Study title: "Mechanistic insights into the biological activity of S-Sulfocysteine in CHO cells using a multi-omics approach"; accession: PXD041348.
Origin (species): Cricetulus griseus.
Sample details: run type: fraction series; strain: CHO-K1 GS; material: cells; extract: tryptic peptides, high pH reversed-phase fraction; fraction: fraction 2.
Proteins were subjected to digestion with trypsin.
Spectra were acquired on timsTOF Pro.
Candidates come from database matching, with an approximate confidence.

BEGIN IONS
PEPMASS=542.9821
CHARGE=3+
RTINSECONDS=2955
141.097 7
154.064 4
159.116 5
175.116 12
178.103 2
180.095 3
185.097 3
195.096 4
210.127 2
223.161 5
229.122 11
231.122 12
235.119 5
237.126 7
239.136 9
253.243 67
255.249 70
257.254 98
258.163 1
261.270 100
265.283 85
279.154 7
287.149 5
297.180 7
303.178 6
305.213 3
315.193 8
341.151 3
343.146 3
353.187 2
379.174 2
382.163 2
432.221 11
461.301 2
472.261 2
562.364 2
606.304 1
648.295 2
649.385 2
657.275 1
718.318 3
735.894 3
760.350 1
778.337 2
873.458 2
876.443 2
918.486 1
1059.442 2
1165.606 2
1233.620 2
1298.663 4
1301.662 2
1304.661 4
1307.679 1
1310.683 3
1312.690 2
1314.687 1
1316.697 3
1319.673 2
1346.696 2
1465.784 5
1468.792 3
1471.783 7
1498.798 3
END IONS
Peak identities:
175.12: y1 +R
303.18: y2 +Q
432.22: y3 +E
648.30: y5 +TD
305.21: tag ion
Best candidate: (tmtpro)-IK(tmtpro)ETDEQR, 90%
Molecular formula: C57[13C]14H121N15[15N]4O23
Monoisotopic mass: 1625.9234 Da
Matched intensity: 5%
Backbone bonds with an ion: 4 of 7
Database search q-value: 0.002
Residues the ladder does not order: I1-E3, T4-D5